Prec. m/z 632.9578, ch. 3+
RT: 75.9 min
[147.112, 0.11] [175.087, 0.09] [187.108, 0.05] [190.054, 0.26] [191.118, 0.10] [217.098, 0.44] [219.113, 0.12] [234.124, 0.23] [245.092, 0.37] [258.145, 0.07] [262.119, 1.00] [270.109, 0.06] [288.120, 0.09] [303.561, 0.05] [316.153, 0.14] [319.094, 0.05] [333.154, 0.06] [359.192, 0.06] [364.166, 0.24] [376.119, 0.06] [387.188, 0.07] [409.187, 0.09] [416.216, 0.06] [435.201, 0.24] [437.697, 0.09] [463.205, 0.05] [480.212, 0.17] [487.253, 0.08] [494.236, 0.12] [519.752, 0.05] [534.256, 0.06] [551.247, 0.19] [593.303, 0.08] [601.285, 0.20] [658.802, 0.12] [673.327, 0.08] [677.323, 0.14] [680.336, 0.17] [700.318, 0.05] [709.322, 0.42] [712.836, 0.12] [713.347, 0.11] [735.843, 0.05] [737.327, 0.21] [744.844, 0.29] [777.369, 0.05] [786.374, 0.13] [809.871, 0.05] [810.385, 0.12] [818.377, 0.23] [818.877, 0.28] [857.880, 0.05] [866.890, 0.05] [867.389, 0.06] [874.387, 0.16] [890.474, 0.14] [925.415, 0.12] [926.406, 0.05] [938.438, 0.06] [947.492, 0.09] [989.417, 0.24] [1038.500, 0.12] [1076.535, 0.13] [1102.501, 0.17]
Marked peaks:
147.112	y1
191.118	int FA-CO
219.113	int FA
234.124	a2
245.092	b2-NH3
258.145	y2-H2O
262.119	b2
270.109	int ATD-H2O
288.120	int ATD
316.153	int TDV
333.154	int NFA
359.192	y3-CH4SO
387.188	int ATDV
409.187	b3
416.216	y4-CH4SO
437.697	y7²⁺
480.212	y4
487.253	y5-CH4SO
551.247	y5
601.285	y10²⁺
658.802	y11²⁺
673.327	y6-CH4SO
700.318	b12-H2O²⁺
709.322	b12²⁺
735.843	y13-H2O²⁺
737.327	y6
744.844	y13²⁺
786.374	y14-CH4SO²⁺
809.871	y14-NH3²⁺
810.385	y7-CH4SO
818.377	y14²⁺
818.877	y14²⁺+i
874.387	y7
925.415	y8-CH4SO
989.417	y8
1038.500	y9-CH4SO
1102.501	y9
Proposed peptides:
* FNFATDVIDHWAGM[Oxidation]EK - 0.99
Calculated monoisotopic mass: 1895.8512 Da | Precursor mass error: +0.2 ppm | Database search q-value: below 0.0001 | Neutral mass: 1895.852 Da

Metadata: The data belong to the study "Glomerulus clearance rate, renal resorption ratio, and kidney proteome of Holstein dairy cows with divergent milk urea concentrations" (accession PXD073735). Sample from Bos taurus. Enzyme: trypsin. Measurements were performed with Q Exactive HF as the instrument.